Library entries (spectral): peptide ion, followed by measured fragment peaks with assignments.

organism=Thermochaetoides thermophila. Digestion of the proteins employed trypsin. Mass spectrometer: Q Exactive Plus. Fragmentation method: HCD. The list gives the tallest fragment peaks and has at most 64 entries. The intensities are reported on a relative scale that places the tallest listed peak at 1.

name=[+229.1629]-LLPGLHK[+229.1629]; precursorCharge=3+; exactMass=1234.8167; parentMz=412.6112
mass	I(rel)	label
110.071	0.656	Imm-H
112.111	0.030
120.080	0.058
155.081	0.037	internal PG
156.076	0.056
173.466	0.079
196.130	0.157
222.156	0.022
230.169	0.505	tag ion
234.168	0.054
248.165	0.052
252.672	0.035
256.669	0.022
257.170	0.743	y2^2
268.165	0.032	internal LPG
313.242	0.023
313.712	0.040	y3^2
315.258	0.127	a1
324.182	0.058
331.253	0.024
338.212	0.041
342.222	0.027	y4^2
343.253	0.470	b1
345.196	0.049
359.214	0.036
361.214	0.106
365.237	0.053
367.228	0.062
375.272	0.038
376.274	1.000	y1
381.742	0.022
386.259	0.022
389.725	0.065
390.749	0.112	y5^2
402.763	0.082
428.342	0.081	a2
439.784	0.022
440.288	0.023
445.253	0.026
455.333	0.029
456.337	0.833	b2
477.322	0.115
495.321	0.022	y2-H2O
512.329	0.022
513.333	0.543	y2
515.299	0.023
524.346	0.038
538.786	0.026
541.356	0.022
553.390	0.051	b3
563.315	0.030
582.417	0.073	a4
590.405	0.030
606.358	0.108
609.409	0.041
610.411	0.841	b4
620.392	0.023
621.399	0.031
626.418	0.029	y3
647.359	0.098
683.438	0.091	y4
695.500	0.251	a5
723.495	0.206	b5
780.490	0.068	y5
Reliability: near certain

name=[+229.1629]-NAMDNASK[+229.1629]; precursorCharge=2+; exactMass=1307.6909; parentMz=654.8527
mass	I(rel)	label
173.149	0.056
173.462	0.054
173.472	0.062
186.153	0.043
230.170	0.655	tag ion
248.181	0.039
316.218	0.060	a1
344.213	0.253	b1
376.275	0.166	y1
387.255	0.087	a2
415.250	0.169	b2
463.308	0.146	y2
473.329	0.169
480.282	0.152
534.345	0.074	y3
546.293	0.057	b3
547.294	0.064
548.291	0.054
608.842	0.033
631.364	0.030	y4-NH3
646.846	0.204
647.341	0.546
648.391	0.244	y4
649.391	0.268
650.031	0.032
657.371	0.179
661.318	0.205	b4
662.320	0.263
665.366	0.050
665.863	0.061
733.398	0.032
747.397	0.045
763.415	0.130	y5
775.363	0.039	b5
776.363	0.084
777.363	0.108
804.446	0.030
819.406	0.032
820.403	0.036
846.395	0.032	b6
847.401	0.073
848.397	0.115
894.455	0.036	y6
895.459	0.094
896.462	0.182
904.996	0.074
905.997	0.091
934.431	0.050
935.433	0.086
952.442	0.056
953.441	0.105
965.493	0.031	y7
966.495	0.082
967.497	0.190
1064.516	0.050
1080.540	0.071
1081.539	0.179
1135.555	0.056
1136.551	0.130
1138.560	0.162
1151.564	0.044
1152.575	0.259
1153.576	0.742
1155.584	1.000
Reliability: near certain

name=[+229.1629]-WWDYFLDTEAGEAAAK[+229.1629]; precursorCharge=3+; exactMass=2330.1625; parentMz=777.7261
mass	I(rel)	label
102.055	0.054	Imm-E
114.164	0.026
120.080	0.306	Imm-F
136.075	0.093	Imm-Y
173.468	0.132
187.071	0.080	internal GE
199.071	0.074	internal DT-H2O
201.086	0.038	internal EA
213.086	0.031	internal TE-H2O
217.081	0.058	internal DT
229.117	0.050	internal LD
230.170	0.180	tag ion
231.097	0.061	internal TE
248.180	0.037
258.108	0.126	internal EAG
261.158	0.030	internal FL
300.118	0.027
302.133	0.033	internal TEA
312.154	0.119
328.113	0.079	internal DTE-H2O
329.144	0.032	internal AGEA
346.123	0.026	internal DTE
376.186	0.062	internal FLD
376.275	0.549	y1
416.248	0.066	b1
440.711	0.029
446.308	0.030
447.312	0.760	y2
507.316	0.029
514.246	0.090
518.349	0.759	y3
570.788	0.074
589.386	0.516	y4
602.327	0.062	b2
669.819	0.063
678.823	0.069
700.416	0.025	y5-H2O
717.355	0.379	b3
718.428	0.177	y5
720.343	0.036
734.341	0.076
757.442	0.030	y6-H2O
773.935	0.037
774.441	0.060
775.450	0.523	y6
830.478	0.043
846.487	0.265	y7
879.411	0.036
880.417	0.713	b4
911.474	0.027
962.464	0.036
975.526	0.034	y8
986.535	0.031
999.492	0.067	a5
1026.484	0.042
1027.485	1.000	b5
1112.572	0.040	a6
1140.569	0.351	b6
1255.596	0.331	b7
1338.634	0.082	b8-H2O
1356.635	0.070	b8
1468.679	0.025
1485.683	0.063	b9
1486.688	0.068	b9 13C
Reliability: near certain